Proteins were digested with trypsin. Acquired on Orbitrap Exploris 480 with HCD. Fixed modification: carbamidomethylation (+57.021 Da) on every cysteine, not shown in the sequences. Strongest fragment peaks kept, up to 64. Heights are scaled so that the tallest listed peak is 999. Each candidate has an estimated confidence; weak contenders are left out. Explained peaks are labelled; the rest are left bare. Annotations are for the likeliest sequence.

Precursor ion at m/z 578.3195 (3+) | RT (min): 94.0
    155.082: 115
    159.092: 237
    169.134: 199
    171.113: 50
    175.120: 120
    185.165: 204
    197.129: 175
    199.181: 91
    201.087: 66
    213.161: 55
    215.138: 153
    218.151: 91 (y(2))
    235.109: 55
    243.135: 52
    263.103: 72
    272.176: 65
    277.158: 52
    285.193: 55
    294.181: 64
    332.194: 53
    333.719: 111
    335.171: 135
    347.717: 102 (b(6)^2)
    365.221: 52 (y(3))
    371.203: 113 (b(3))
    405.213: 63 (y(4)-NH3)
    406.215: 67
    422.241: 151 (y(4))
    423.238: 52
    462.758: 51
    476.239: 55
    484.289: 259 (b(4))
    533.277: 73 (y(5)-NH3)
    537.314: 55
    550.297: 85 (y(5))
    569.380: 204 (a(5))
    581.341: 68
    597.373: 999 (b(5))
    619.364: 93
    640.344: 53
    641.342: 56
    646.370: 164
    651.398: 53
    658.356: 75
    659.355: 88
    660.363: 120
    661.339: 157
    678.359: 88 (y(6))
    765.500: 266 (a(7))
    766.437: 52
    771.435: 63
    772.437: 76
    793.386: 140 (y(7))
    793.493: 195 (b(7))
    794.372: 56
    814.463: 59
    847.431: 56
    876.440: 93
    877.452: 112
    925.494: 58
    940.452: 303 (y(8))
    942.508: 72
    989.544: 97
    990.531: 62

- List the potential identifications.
  1) VRDLLPVFDQQGFAK, 99%

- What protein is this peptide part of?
  Gag protein (A0A8R2M7U2), residues 665 to 679; the same sequence is also encoded elsewhere (other genes: 2).

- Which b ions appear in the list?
  b3, b4, b5, b6 and b7.

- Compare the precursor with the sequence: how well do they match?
  Theory gives m/z 578.3175; the error is then +3.4 ppm.

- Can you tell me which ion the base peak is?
  The signal at m/z 597.373 is annotated b(5): the first 5 residues (VRDLL), charge 1+.